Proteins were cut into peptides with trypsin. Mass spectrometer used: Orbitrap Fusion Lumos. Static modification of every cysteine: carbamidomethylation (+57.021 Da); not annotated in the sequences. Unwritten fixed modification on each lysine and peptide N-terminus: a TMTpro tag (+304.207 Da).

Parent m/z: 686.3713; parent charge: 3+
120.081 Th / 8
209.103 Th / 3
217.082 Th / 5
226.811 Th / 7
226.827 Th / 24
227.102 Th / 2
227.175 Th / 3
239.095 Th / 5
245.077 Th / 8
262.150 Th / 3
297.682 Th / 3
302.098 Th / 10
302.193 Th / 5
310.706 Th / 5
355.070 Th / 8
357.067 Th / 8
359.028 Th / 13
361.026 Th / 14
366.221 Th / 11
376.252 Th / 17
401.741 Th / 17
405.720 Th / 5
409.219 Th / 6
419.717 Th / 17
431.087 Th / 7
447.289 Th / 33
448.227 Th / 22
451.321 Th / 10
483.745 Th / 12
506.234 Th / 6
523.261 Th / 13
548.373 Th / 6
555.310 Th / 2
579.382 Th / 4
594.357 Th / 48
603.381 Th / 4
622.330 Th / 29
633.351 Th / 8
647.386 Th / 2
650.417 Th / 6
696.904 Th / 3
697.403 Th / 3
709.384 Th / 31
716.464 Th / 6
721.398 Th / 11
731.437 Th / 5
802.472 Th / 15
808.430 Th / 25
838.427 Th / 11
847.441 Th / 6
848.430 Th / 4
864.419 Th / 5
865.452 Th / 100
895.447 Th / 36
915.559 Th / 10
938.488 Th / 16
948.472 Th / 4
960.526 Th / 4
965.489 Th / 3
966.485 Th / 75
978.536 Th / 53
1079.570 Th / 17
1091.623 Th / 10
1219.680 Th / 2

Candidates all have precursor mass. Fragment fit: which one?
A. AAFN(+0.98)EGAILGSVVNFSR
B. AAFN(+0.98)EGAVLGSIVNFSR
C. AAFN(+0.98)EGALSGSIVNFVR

Pick A, AAFN(+0.98)EGAILGSVVNFSR.

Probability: 0.99
Peak assignments:
120.081,F immonium
217.082,N(+0.98)E-28 internal
227.175,IL internal
245.077,N(+0.98)E internal
262.150,y2
302.098,N(+0.98)EG internal
376.252,b1
409.219,y3
447.289,b2
506.234,y4-17
523.261,y4
594.357,b3
622.330,y5
709.384,b4
721.398,y6
808.430,y7
838.427,b5
847.441,y8-18
848.430,y8-17
865.452,y8
895.447,b6
938.488,a7
948.472,b7-18
960.526,y9-18
966.485,b7
978.536,y9
1079.570,b8
1091.623,y10
1219.680,y12